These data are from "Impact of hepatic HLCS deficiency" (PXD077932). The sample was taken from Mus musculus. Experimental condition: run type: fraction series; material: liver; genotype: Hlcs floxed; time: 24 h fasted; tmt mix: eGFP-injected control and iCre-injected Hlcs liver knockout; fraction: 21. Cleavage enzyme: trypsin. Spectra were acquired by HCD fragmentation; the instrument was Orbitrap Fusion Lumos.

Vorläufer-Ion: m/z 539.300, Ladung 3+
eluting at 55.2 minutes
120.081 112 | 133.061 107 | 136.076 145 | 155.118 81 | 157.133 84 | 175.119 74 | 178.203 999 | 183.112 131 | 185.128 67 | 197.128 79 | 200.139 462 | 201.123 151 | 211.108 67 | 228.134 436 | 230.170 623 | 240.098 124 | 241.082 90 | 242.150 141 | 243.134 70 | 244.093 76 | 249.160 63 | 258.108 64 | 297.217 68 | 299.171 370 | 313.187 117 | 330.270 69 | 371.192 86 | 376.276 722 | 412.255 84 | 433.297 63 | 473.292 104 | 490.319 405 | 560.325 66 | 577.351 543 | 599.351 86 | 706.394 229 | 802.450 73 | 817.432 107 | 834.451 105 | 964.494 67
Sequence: NLALQLEQESNK(+229.16)
Confidence: 0.99
Modifications: a TMT 6/10/11-plex tag on K12
Molecular formula: C66[13C]4H119N18[15N]O24
Theoretical neutral mass: 1614.8780 Da
Protein match: Rho-associated protein kinase 1 (Rock1, P70335)
Residues: 771-782
Protein's organism: Mus musculus
Precursor neutral mass: 1614.878 Da
Interpreted peaks:
| m/z | ion |
|---|---|
| 376.276 | y1 |
| 490.319 | y2 |
| 577.351 | y3 |
| 706.394 | y4 |
| 834.451 | y5 |
| 228.134 | b2 |
| 299.171 | b3 |
| 412.255 | b4 |
| 473.292 | y2-NH3 |
| 560.325 | y3-NH3 |
| 817.432 | y5-NH3 |
| 211.108 | b2-NH3 |
| 200.139 | a2 |
| 157.133 | int LA-CO |
| 185.128 | int LA |
| 240.098 | int EQ-H2O |
| 242.150 | int LQ |
| 243.134 | int LE |
| 258.108 | int EQ |
| 313.187 | int ALQ |
| 371.192 | int QLE |
| 230.170 | intact tag |